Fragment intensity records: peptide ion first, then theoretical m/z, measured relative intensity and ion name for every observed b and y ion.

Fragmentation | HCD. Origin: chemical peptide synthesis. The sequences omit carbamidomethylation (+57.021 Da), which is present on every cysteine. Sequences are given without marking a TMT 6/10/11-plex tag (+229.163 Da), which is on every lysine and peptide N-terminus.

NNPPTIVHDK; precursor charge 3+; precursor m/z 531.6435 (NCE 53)
mz 314.684 intensity 6.0 ion y3++
mz 344.213 intensity 43.0 ion b1
mz 376.276 intensity 33.0 ion y1
mz 458.256 intensity 100.0 ion b2
mz 491.303 intensity 21.0 ion y2
mz 555.309 intensity 10.0 ion b3
mz 628.362 intensity 5.0 ion y3
mz 652.362 intensity 1.0 ion b4
mz 727.430 intensity 1.0 ion y4
mz 753.409 intensity 4.0 ion b5

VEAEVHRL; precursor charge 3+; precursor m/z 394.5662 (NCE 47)
mz 213.135 intensity 13.0 ion y3++
mz 288.203 intensity 19.0 ion y2
mz 329.239 intensity 84.0 ion b1
mz 425.262 intensity 26.0 ion y3
mz 458.281 intensity 100.0 ion b2
mz 524.330 intensity 7.0 ion y4
mz 529.318 intensity 18.0 ion b3
mz 658.361 intensity 3.0 ion b4

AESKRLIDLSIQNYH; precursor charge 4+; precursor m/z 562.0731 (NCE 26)
mz 156.077 intensity 60.0 ion y1
mz 457.950 intensity 60.0 ion b8+++
mz 605.036 intensity 40.0 ion b12+++
mz 643.051 intensity 100.0 ion b13+++
mz 697.405 intensity 60.0 ion b14+++